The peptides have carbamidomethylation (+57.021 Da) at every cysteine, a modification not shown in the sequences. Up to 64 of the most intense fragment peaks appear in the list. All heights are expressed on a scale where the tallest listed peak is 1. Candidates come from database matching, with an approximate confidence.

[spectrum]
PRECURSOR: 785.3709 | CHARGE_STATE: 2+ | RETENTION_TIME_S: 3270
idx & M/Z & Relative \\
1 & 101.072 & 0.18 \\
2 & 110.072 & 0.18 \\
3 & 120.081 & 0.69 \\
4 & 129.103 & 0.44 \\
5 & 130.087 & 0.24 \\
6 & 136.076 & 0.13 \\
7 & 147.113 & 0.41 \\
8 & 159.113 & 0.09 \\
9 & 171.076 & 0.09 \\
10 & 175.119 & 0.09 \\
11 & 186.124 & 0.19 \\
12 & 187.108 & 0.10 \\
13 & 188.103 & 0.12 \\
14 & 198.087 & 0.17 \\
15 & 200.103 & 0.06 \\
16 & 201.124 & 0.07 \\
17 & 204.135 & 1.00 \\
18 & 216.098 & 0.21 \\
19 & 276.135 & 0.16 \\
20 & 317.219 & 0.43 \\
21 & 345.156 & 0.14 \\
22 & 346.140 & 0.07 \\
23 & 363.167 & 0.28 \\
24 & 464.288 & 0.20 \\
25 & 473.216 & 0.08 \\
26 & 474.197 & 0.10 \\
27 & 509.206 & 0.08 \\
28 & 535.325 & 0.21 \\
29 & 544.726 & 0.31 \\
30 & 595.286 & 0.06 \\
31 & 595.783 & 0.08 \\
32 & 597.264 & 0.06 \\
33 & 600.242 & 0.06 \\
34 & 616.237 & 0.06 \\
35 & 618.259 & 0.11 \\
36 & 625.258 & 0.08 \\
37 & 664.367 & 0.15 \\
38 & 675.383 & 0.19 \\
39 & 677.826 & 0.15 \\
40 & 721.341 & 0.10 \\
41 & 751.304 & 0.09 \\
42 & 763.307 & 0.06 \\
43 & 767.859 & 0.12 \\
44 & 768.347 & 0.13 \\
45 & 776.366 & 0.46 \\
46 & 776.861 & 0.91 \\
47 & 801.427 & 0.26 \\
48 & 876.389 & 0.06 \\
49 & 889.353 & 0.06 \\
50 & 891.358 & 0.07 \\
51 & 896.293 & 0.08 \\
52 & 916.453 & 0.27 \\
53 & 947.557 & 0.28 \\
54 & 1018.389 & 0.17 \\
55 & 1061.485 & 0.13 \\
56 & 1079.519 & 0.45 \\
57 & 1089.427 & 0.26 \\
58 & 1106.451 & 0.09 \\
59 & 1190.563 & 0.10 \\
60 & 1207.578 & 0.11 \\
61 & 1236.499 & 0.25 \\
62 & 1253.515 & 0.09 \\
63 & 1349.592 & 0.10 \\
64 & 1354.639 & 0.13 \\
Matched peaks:
ion	m/z
y1+ +K	147.113
y2+ +G	204.135
y3+ +L	317.219
y4+ +F	464.288
y5+ +A	535.325
y6+ +E	664.367
y7+ +H	801.427
y8+ +D	916.453
y9+ +Y	1079.519
y10+ +Q	1207.578
y11+ +F	1354.639
y11++	677.826
y12++ +S	721.341
b2+ +QS	216.098
b3+ +F	363.167
b9+	1106.451
b10+ +F	1253.515
y1-H2O+	129.103
y1-NH3+	130.087
y2-H2O+	186.124
y2-NH3+	187.108
y10-H2O++	595.286
y10-NH3++	595.783
b2-H2O+	198.087
b3-H2O+	345.156
b3-NH3+	346.140
b4-H2O+	473.216
b4-NH3+	474.197
b6-H2O+	751.304
b7-NH3+	889.353
b8-NH3+	1018.389
b8-H2O++	509.206
b9-NH3+	1089.427
b9-H2O++	544.726
b10-NH3+	1236.499
b10-H2O++	618.259
b11-NH3+	1349.592
a1+	101.072
a2+	188.103
parent-H2O++	776.366
parent-NH3++	776.861
internal FQ	276.135
immonium H	110.072
immonium F	120.081
immonium Y	136.076
First choice: QSFQYDHEAFLGK
ID confidence: firm, 99%
Close rivals: -
Monoisotopic mass: 1568.7260 Da | Intensity explained: 85% | Bond coverage: 12 of 12 | Taxon: Homo sapiens | Order not fixed by the main ion series: none

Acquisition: In terms of species, the sample is from Homo sapiens. The sample: material: bladder tissue; method: LC-MS/MS, Q Exactive HF. Frag. method: HCD.